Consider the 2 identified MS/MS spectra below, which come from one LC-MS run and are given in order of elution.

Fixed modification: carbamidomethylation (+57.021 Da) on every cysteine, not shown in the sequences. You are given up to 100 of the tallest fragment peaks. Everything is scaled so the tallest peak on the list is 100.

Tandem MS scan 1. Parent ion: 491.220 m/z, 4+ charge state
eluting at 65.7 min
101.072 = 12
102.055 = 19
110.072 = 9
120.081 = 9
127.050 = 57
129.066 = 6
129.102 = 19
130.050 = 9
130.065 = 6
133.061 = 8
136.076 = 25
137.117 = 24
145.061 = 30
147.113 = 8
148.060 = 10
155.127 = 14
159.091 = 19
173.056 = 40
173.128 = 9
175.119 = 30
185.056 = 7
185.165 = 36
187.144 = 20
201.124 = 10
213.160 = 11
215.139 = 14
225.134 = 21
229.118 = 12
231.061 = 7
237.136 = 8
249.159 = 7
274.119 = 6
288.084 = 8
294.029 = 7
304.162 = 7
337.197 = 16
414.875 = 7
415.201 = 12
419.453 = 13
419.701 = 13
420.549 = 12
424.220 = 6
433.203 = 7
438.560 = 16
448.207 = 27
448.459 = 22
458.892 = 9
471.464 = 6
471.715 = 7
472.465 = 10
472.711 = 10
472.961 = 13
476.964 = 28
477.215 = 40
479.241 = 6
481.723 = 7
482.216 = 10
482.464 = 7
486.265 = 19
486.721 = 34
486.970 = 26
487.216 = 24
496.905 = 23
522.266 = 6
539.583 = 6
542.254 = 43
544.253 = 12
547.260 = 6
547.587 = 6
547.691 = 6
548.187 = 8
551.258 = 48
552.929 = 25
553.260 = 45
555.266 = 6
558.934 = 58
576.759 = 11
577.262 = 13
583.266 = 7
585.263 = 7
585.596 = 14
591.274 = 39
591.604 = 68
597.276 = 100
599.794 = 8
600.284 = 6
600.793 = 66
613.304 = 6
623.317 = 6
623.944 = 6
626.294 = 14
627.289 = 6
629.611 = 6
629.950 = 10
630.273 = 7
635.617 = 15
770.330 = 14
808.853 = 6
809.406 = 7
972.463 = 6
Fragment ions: [(102.055, "immonium E"), (145.061, "a2"), (159.091, "immonium W"), (173.056, "b2"), (175.119, "y1"), (225.134, "y5(3+)"), (288.084, "b3"), (304.162, "y2"), (337.197, "y5(2+)"), (419.453, "y12(4+)"), (419.701, "y12(4+) isotope"), (420.549, "y9(3+)"), (448.207, "y13(4+)"), (448.459, "y13(4+) isotope"), (458.892, "y10(3+)"), (476.964, "y14(4+)"), (477.215, "y14(4+) isotope"), (479.241, "y7-NH3(2+)"), (486.721, "precursor-H2O(4+)"), (486.970, "precursor-H2O(4+) isotope"), (487.216, "precursor-H2O(4+) 2nd isotope"), (496.905, "y11(3+)"), (558.934, "y12(3+)"), (597.276, "y13(3+)"), (635.617, "y14(3+)")]
Matches:
1) GDDWNDREWDRGRER (99%)

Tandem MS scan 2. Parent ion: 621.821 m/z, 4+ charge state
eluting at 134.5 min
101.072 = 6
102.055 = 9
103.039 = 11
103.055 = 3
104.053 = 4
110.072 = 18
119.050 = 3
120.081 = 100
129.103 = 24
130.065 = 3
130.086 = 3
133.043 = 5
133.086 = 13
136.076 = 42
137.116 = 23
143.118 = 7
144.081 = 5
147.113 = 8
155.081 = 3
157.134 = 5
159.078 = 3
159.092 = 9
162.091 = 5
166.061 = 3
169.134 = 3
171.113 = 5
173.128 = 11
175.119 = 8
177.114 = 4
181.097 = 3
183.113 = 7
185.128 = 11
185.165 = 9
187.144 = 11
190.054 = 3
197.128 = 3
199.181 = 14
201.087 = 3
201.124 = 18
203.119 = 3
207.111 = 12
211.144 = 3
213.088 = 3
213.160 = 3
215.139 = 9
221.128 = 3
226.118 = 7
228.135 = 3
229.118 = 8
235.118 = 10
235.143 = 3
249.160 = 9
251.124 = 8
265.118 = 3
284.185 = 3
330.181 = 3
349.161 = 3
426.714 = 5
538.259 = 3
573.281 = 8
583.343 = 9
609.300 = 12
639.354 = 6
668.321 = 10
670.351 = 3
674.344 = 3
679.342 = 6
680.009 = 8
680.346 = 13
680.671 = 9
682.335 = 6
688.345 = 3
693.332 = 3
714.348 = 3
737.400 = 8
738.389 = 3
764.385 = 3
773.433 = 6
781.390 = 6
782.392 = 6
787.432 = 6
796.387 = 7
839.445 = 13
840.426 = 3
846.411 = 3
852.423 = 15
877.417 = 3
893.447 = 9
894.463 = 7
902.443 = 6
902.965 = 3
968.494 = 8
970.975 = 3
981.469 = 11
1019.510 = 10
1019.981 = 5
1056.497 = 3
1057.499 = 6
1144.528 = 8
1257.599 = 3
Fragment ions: [(102.055, "immonium E"), (110.072, "immonium H"), (120.081, "immonium F"), (136.076, "immonium Y"), (175.119, "y1"), (207.111, "a2"), (330.181, "b3-H2O"), (349.161, "int. PHN"), (426.714, "y7(2+)"), (538.259, "y4"), (609.300, "y5"), (680.009, "y17(3+)"), (680.346, "y17(3+) isotope"), (682.335, "int. PHNYGL"), (737.400, "y6"), (852.423, "y7"), (893.447, "y15-H2O(2+)"), (902.443, "y15(2+)"), (970.975, "y16(2+)"), (981.469, "y8"), (1019.510, "y17(2+)"), (1144.528, "y9"), (1257.599, "y10")]
Matches:
1) FSLVPHNYGLVLYEN[+0.9840]KAAYER (99%)

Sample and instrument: The material is from Homo sapiens. The enzyme used for digestion was trypsin. Peptide fragmentation: HCD.